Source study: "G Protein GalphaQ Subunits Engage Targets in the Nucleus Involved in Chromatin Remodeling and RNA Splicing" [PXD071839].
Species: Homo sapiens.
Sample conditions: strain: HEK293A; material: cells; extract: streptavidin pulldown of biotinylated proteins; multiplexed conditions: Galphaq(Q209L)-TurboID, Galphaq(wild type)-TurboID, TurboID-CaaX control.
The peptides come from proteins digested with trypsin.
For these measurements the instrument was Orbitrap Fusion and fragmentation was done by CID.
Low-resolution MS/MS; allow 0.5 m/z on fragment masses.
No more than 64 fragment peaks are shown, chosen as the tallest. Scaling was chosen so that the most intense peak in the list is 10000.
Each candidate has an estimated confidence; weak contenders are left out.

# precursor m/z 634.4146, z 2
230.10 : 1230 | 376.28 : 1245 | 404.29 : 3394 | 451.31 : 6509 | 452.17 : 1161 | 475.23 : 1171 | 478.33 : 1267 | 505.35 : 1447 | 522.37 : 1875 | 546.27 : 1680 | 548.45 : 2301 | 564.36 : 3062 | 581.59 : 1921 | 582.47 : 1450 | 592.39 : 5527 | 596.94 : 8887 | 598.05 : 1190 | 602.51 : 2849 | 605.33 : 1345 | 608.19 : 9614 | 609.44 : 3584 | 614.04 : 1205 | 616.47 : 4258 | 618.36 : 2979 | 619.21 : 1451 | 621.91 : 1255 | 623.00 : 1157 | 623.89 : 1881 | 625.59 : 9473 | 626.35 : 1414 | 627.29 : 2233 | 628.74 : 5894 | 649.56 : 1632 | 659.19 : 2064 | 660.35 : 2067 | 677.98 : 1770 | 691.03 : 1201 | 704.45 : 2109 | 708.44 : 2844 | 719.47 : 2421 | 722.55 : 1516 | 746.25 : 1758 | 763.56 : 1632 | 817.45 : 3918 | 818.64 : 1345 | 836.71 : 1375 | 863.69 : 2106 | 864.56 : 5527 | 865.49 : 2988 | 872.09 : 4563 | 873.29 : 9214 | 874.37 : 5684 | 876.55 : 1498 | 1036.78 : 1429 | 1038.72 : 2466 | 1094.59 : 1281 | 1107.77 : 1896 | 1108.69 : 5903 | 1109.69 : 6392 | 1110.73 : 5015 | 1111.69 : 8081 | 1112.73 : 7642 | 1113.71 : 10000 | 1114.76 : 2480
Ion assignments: 625.59 = precursor-H2O^2 | 451.31 = y1 | 592.39 = y3-NH3 | 864.56 = y6 | 817.45 = b6 | 609.44 = y3 | 404.29 = b1 | 865.49 = y6 iso1 | 704.45 = y4-H2O | 522.37 = y2 | 546.27 = b3 | 722.55 = y4 | 505.35 = y2-NH3 | 818.64 = b6 iso1 | 376.28 = a1 | 475.23 = b2 | 452.17 = y1 iso1
Match: (tmtpro)-VAALSAK(tmtpro), probability 0.98
Chemical formula: C45[13C]14H104N10[15N]4O15
Monoisotopic mass: 1266.8157 Da
Mass error: -0.8 ppm
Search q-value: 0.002
Residues whose order the peaks leave open: none